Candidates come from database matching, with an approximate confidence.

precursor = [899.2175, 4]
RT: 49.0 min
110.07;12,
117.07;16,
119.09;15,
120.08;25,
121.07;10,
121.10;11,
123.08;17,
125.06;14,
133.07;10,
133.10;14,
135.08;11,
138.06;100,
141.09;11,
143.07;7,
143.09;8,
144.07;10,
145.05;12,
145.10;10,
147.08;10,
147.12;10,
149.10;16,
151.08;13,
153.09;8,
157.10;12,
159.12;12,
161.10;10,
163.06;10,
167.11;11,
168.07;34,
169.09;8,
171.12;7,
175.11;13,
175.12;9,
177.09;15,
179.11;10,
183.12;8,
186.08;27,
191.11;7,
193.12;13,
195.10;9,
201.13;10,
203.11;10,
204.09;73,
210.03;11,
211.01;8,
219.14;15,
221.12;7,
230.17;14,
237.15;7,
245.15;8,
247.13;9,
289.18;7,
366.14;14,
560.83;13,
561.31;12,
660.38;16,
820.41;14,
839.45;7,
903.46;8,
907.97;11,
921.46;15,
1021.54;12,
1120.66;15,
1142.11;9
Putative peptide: [TMT6plex]-TETVC[Carbamidomethyl]TFQDGALVQHQQWDGK[TMT6plex]ESTITR [90%]
Chemical formula: C149[13C]8H247N41[15N]2O51S; Monoisotopic mass: 3592.7986 Da; Matched intensity: 21%; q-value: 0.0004; Species: Mus musculus; Precursor neutral mass: 3592.841 Da; Order not fixed by the main ion series: T1-T3, F7-D9, G10-L12, V13-Q14, Q16-D19, G20-T26
Ions assigned: 175.12 is y1, 1120.66 is y8, 560.83 is y8 2+, 839.45 is y12 2+, 907.97 is y13 2+, 1021.54 is y15 2+, 1142.11 is y18 2+, 561.31 is b3, 660.38 is b4, 820.41 is b5, 921.46 is b6, 903.46 is b6-H2O, 110.07 is immonium H, 120.08 is immonium F, 230.17 is intact tag

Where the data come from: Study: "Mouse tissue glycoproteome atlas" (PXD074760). Biological source: Mus musculus. This study builds a tissue-resolved N-glycoproteome and proteome atlas of adult male and female C57BL/6N mice across 19 tissues to find sex-linked glycosylation differences. For each tissue, digests from five male and five female mice plus a pooled reference were TMT11plex-labelled, then analysed as HILIC-enriched glycopeptide and unenriched peptide fractions. Sample details: strain: C57BL/6N; material: small intestine; extract: glycopeptide enriched (ZIC-HILIC); sex: 5 male and 5 female mice plus pooled reference in one TMT set. Protein cleavage by trypsin. Instrument = Orbitrap Exploris 240; fragmentation = HCD.